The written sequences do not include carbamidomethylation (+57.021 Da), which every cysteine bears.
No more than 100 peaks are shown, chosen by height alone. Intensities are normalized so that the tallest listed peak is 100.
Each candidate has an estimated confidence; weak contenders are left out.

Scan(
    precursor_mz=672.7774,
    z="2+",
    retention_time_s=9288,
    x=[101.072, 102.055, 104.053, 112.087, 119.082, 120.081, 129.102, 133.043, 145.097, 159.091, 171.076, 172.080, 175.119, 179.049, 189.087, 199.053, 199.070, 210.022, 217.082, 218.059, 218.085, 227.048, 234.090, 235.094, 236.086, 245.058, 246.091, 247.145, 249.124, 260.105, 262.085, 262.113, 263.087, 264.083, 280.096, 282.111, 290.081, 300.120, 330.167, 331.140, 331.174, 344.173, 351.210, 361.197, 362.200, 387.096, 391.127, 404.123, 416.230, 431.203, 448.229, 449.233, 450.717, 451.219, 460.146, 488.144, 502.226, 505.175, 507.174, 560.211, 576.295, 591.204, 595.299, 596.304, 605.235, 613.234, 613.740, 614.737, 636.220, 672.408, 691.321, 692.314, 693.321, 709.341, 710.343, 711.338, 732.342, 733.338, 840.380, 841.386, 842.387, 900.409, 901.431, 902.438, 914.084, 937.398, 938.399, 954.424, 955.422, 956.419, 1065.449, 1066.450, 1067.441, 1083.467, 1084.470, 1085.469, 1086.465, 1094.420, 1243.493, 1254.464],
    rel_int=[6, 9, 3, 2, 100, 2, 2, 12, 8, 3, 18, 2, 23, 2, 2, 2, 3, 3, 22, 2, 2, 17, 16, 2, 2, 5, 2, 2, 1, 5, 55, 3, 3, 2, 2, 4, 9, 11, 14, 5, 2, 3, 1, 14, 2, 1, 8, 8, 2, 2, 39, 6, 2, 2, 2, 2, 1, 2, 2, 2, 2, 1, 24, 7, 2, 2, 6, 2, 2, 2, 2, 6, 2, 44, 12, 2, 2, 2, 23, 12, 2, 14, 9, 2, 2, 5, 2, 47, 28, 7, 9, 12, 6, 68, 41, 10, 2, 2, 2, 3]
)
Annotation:
175.119 → y1
361.197 → y2
448.229 → y3
595.299 → y4
709.341 → y5
840.380 → y6
954.424 → y7
1083.467 → y8
1243.493 → y9
262.085 → b2
391.127 → b3
505.175 → b4
344.173 → y2-NH3
431.203 → y3-NH3
692.314 → y5-NH3
937.398 → y7-NH3
1065.449 → y8-H2O
1066.450 → y8-NH3
613.740 → y9-NH3++
488.144 → b4-NH3
234.090 → a2
246.091 → int NM
290.081 → int CE
404.123 → int CEN
102.055 → Imm-E
104.053 → Imm-M
112.087 → Imm-R-NH3
120.081 → Imm-F
133.043 → Imm-C(cam)
159.091 → Imm-W
235.094 → a2 13C
263.087 → b2 13C
362.200 → y2 13C
449.233 → y3 13C
596.304 → y4 13C
693.321 → y5-NH3 13C
710.343 → y5 13C
841.386 → y6 13C
842.387 → y6 13C2
938.399 → y7-NH3 13C
955.422 → y7 13C
956.419 → y7 13C2
1084.470 → y8 13C
1085.469 → y8 13C2
1086.465 → y8 13C3
Sequence: TCENMNFSWR
ID confidence: 0.99
Calculated monoisotopic mass: 1343.5387 Da | Bond coverage: 9 of 9 | From protein: RNA-binding protein FUS (FUS, P35637) | Residues: 432-441 | Taxon: Homo sapiens | Stretches of unproven order: none

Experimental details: Sample organism: Homo sapiens. Recorded for this sample: material: peripheral blood mononuclear cell nuclear extract; treatment: none (nuclear proteome); extract: nuclear extract, FASP digest; method: label-free, SAX fractionation; fraction: SAX pH 11. MS2 fragmentation method: HCD.